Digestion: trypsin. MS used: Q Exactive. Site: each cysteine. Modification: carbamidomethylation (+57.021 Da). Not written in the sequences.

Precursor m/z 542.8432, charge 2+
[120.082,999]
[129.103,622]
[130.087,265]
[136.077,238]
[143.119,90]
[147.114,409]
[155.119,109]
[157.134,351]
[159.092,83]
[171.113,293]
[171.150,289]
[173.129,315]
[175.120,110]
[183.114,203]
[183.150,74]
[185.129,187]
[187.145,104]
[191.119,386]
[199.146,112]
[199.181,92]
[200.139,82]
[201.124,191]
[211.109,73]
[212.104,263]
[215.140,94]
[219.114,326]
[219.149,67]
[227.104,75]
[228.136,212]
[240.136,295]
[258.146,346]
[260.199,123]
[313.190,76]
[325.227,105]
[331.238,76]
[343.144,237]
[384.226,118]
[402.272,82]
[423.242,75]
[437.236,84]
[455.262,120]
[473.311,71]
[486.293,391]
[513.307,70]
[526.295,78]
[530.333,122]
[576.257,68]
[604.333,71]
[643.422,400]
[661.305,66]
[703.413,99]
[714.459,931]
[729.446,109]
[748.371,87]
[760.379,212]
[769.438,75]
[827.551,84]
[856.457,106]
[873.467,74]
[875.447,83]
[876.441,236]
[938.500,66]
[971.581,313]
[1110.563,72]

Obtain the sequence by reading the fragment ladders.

For precursor m/z 542.8432 and charge 2+: neutral mass 1083.672 Da.

y series, C-terminal residue first, counted from water plus a proton (19.018):
y1 147.114: +128.096 = K
y2 260.199: +113.085 = L/I
y3 331.238: +71.039 = A
y4 402.272: +71.034 = A
y5 530.333: +128.061 = Q
y6 643.422: +113.089 = L/I
y7 714.459: +71.037 = A
y8 827.551: +113.092 = L/I
MH+ - last y ion: 257.13 = possibly A + W, or E + K

b-ion ladder, read starting at the N-terminus, from a single proton (1.007):
b2 171.113: +170.106 = possibly A + V, or G + L/I
b3 258.146: +87.033 = S

Putting the steps together: <gap 170.106>SLALQAALK. This is not a full sequence. Mass does not tell L from I, so L stands for either.

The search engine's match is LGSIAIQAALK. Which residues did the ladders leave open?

LG weighs 170.106, for the gap of 170.106.
Whole peptide: calculated 1083.665 Da, measured 1083.672.

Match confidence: confident, 99%
Labelled peaks: 714.46 (y7); 129.10 (y1-H2O); 147.11 (y1); 643.42 (y6); 486.29 (y10^2); 258.15 (b3); 971.58 (y10); 240.14 (b3-H2O); 171.11 (b2); 130.09 (y1-NH3); 260.20 (y2); 530.33 (y5); 384.23 (int(AIQA)); 143.12 (a2); 827.55 (y8); 402.27 (y4); 313.19 (int(AIQ)); 331.24 (y3); 513.31 (y5-NH3)